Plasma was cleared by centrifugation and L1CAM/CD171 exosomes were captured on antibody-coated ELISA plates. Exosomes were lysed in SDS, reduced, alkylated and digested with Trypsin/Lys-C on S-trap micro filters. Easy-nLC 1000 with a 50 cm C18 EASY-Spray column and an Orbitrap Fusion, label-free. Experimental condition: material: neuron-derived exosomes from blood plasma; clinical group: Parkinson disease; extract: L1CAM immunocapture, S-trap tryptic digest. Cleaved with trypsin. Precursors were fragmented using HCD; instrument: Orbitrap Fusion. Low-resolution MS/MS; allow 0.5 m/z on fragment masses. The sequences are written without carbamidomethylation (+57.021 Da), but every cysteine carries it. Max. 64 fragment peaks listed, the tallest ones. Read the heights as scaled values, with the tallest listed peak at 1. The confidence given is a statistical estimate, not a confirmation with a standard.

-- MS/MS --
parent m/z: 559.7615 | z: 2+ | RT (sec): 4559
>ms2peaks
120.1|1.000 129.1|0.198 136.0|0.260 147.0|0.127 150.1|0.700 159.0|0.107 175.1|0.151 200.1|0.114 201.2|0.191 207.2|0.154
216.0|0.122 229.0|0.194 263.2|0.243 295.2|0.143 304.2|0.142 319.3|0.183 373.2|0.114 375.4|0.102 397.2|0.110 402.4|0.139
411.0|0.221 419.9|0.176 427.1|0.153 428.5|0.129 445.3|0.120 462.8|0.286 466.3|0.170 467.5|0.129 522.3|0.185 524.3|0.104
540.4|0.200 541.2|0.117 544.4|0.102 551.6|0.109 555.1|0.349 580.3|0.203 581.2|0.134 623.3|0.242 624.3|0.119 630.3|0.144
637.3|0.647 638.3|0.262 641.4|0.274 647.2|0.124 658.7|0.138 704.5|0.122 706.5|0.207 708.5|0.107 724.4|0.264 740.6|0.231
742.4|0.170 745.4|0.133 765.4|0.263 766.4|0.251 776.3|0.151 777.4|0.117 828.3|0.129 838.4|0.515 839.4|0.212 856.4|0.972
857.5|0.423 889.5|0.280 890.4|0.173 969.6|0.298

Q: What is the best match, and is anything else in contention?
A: DSHSLTTNIM
Assignment confidence: confident

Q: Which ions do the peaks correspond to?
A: y1 150.1; a2 175.1; y2 263.2; b4 427.1; b5-H2O 522.3; b5 540.4; b6-H2O 623.3; b6-H2O M+1 624.3; b6 641.4; b7-H2O 724.4; b7 742.4; b8-H2O 838.4; b8 856.4; b8 M+1 857.5; b9 969.6

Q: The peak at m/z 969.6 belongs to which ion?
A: It is b9 at m/z 969.6: the first 9 residues (DSHSLTTNI), charge 1+.

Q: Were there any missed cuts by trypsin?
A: Count: 0.

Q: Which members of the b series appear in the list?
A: b4, b5, b6, b7, b8 and b9.